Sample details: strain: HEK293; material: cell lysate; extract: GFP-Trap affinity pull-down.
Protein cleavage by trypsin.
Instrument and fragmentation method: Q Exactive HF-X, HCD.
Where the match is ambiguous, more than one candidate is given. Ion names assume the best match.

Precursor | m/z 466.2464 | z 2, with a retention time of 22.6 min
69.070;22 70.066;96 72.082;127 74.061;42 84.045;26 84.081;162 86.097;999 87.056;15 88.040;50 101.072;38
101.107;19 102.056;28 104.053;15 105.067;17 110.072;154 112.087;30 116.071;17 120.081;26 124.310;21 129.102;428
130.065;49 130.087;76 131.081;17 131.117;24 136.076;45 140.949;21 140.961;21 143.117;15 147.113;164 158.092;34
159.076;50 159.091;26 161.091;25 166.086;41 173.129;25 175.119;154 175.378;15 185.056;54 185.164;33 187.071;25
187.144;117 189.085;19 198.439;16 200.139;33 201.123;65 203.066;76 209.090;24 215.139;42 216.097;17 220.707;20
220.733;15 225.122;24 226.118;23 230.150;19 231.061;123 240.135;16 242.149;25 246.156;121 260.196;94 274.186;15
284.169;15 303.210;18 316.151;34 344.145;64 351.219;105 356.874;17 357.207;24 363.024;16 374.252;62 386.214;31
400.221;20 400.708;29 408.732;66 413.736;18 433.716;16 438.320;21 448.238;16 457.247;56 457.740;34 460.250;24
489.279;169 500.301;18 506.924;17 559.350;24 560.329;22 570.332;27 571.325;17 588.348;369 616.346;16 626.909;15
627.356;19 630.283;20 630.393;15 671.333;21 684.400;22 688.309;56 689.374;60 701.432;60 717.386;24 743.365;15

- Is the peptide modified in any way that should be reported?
  Modifications to report: none.

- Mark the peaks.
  {"86.097": "immonium L/I", "129.102": "y(1)-H2O", "588.348": "y(5)", "489.279": "y(4)", "147.113": "y(1)", "84.081": "immonium K-NH3", "72.082": "immonium V", "231.061": "b(2)", "351.219": "y(6) 2+", "130.087": "y(1)-NH3", "203.066": "a(2)", "408.732": "y(7) 2+", "201.123": "y(2)-NH3", "344.145": "b(3)", "374.252": "y(3)", "701.432": "y(6)", "88.040": "a(1)", "316.151": "a(3)", "200.139": "y(2)-H2O", "112.087": "immonium R-NH3", "570.332": "y(5)-H2O", "684.400": "y(6)-NH3", "400.221": "y(7)-NH3 2+", "101.107": "immonium K", "571.325": "y(5)-NH3"}

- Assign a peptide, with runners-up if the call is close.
  DDIVDRAK
Certainty: confident, 99%

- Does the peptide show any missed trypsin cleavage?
  After R6; 1 in total.

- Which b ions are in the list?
  b2 and b3.

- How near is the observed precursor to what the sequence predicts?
  Expected m/z 466.2458; deviation +1.3 ppm.